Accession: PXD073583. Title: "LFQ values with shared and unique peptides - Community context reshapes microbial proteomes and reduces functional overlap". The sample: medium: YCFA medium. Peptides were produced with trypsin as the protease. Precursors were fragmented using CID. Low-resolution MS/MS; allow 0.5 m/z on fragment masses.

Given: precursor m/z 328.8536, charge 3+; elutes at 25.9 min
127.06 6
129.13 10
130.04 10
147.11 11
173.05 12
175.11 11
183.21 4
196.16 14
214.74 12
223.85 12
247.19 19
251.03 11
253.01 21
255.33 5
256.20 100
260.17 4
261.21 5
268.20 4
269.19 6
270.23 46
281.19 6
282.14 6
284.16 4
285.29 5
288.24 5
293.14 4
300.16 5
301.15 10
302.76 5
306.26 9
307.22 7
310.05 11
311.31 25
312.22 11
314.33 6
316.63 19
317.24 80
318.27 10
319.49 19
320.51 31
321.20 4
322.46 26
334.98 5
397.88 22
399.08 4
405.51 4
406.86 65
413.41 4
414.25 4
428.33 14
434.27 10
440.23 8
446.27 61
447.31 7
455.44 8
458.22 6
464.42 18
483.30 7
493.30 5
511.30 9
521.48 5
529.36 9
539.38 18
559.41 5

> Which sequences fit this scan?
GDRPLEGLK
Chance of being right: 99%

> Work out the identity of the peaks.
147.11 (y1); 260.17 (y2); 317.24 (y3); 446.27 (y4); 223.85 (y4²⁺); 559.41 (y5); 406.86 (y7²⁺); 464.42 (y8²⁺); 173.05 (b2); 539.38 (b5); 270.23 (b5²⁺); 129.13 (y1-H2O); 300.16 (y3-NH3); 301.15 (a3); 447.31 (y4 13C)

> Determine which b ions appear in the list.
b2 and b5.

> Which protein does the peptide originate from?
Phosphomannomutase (SAMN02745229_02790, A0A1M5ZWF3, Butyrivibrio fibrisolvens), residues 186 to 194.